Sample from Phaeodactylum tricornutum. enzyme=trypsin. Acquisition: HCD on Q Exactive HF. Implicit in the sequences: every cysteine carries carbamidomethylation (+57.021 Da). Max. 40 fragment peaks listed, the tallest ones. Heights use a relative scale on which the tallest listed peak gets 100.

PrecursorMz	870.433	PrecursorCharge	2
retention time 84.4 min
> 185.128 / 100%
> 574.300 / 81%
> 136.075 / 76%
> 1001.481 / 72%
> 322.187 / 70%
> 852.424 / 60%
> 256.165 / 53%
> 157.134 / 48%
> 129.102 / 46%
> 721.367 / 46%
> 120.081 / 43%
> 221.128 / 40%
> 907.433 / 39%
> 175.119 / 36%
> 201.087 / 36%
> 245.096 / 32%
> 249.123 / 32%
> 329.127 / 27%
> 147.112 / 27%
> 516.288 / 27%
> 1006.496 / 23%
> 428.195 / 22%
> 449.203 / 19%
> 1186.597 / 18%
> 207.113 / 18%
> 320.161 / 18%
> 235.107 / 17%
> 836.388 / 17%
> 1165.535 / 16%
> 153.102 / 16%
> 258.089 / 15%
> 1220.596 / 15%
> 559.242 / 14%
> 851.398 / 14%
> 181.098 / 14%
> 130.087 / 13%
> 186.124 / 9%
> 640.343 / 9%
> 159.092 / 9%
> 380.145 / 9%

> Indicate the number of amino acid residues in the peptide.
Length: 16 residues.

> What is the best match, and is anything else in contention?
1) LAAYTDVVADFPCAVK (0.99)

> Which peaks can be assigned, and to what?
120.081 (imm F) | 129.102 (y1-H2O) | 130.087 (y1-NH3) | 136.075 (imm Y) | 147.112 (y1) | 157.134 (a2) | 185.128 (b2) | 207.113 (int(AY-CO)) | 235.107 (int(AY)) | 256.165 (b3) | 258.089 (int(PC)) | 329.127 (int(PCA)) | 380.145 (int(YTD)) | 428.195 (int(PCAV)) | 574.300 (y5) | 721.367 (y6) | 836.388 (y7) | 907.433 (y8) | 1001.481 (b10-H2O) | 1006.496 (y9) | 1220.596 (y11)

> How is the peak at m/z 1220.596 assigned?
The ion y11 gives the peak at m/z 1220.596; it corresponds to the last 11 residues (DVVADFPCAVK), charge 1+.

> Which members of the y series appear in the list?
y1, y5, y6, y7, y8, y9 and y11.

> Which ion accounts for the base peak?
m/z 185.128 is due to b2, that is, the first 2 residues (LA), charge 1+.